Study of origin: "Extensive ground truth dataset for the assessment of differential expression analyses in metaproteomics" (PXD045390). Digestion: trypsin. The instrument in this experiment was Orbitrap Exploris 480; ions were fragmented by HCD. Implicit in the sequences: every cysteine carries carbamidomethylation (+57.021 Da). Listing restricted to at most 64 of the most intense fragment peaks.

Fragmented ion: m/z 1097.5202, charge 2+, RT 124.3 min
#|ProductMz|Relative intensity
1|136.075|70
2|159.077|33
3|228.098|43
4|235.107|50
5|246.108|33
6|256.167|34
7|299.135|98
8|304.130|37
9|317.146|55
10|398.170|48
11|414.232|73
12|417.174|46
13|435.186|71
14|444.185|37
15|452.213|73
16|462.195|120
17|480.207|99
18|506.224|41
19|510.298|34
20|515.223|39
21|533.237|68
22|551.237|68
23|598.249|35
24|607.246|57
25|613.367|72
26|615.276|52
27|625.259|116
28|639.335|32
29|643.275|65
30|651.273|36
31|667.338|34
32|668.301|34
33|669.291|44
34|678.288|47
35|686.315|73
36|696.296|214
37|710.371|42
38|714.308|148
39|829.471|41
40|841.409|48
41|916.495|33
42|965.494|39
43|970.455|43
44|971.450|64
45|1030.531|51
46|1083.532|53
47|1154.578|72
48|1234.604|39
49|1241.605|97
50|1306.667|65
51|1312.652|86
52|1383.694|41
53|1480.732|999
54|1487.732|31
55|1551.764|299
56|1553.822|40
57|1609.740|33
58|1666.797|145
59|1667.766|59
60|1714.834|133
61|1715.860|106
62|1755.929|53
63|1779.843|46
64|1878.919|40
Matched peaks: {"136.075": "immonium Y", "159.077": "b2", "228.098": "b3-H2O", "235.107": "internal AY", "246.108": "b3", "299.135": "b4-H2O", "317.146": "b4", "398.170": "internal AYY", "452.213": "a5", "462.195": "b5-H2O", "480.207": "b5", "510.298": "y4", "615.276": "a6", "625.259": "b6-H2O", "639.335": "y5", "643.275": "b6", "686.315": "a7", "696.296": "b7-H2O", "710.371": "y6", "714.308": "b7", "841.409": "y7", "970.455": "y8", "1083.532": "y9", "1154.578": "y10", "1241.605": "y11", "1312.652": "y12", "1383.694": "y13", "1480.732": "y14", "1551.764": "y15", "1714.834": "y16"}
Sequence: TGSAYYAPAASAIEMAESYLK
ID confidence: 0.99
Runners-up: none found
Modifications: none
Molecular formula: C98H148N22O33S
Mass error: -1.9 ppm
Explained intensity: 66%
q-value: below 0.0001
Order not shown by the fragments: T1-G2, S18-K21